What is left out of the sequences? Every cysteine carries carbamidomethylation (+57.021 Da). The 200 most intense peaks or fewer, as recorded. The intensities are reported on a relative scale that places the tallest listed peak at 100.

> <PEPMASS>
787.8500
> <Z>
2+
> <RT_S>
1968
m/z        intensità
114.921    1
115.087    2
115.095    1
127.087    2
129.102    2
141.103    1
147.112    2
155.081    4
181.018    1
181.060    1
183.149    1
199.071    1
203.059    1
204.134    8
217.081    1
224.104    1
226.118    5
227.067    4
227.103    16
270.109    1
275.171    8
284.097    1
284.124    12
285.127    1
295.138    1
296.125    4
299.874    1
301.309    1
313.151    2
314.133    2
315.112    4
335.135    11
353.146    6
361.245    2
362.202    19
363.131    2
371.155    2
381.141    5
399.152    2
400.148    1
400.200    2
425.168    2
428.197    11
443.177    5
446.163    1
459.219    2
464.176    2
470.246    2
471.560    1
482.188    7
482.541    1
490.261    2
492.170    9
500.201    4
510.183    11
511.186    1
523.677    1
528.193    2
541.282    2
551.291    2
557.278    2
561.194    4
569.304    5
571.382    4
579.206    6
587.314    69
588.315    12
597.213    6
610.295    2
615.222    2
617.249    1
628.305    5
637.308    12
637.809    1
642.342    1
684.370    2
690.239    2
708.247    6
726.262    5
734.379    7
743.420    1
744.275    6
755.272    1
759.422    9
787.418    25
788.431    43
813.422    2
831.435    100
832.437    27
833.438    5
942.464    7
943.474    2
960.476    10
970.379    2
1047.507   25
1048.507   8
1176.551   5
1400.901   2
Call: EDGPESEPFPQSAGK
ID confidence: 0.99
Chemical formula: C67H99N17O27 | Calculated mass: 1573.6896 Da | Precursor error: -2.7 ppm | Intensity explained: 69% | Cleavages seen: 12 of 14 | Measured neutral mass: 1573.685 Da | Order taken from the database: E1-G3
Identified fragments:
  127.087 int GP-CO
  129.102 y1-H2O
  147.112 y1
  155.081 int GP
  204.134 y2
  217.081 a2
  226.118 int PQ
  227.067 b2-H2O
  227.103 int PE
  270.109 int DGP
  275.171 y3
  284.124 int GPE
  285.127 int GPE M+1
  295.138 int PQS-H2O
  296.125 int PES-H2O
  313.151 int PQS
  314.133 int PES
  362.202 y4
  371.155 a4
  381.141 b4-H2O
  399.152 b4
  443.177 int PESE
  490.261 y5
  500.201 a5
  510.183 b5-H2O
  511.186 b5-H2O M+1
  528.193 b5
  569.304 y6-H2O
  587.314 y6
  588.315 y6 M+1
  597.213 b6-H2O
  615.222 b6
  628.305 y12-H2O²⁺
  637.308 y12²⁺
  637.809 y12²⁺ M+1
  726.262 b7-H2O
  734.379 y7
  813.422 y8-H2O
  831.435 y8
  832.437 y8 M+1
  833.438 y8 M+2
  942.464 y9-H2O
  943.474 y9-H2O M+1
  960.476 y9
  970.379 b9-H2O
  1047.507 y10
  1048.507 y10 M+1
  1176.551 y11

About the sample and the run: Biological source: Homo sapiens. The fragmentation method was HCD.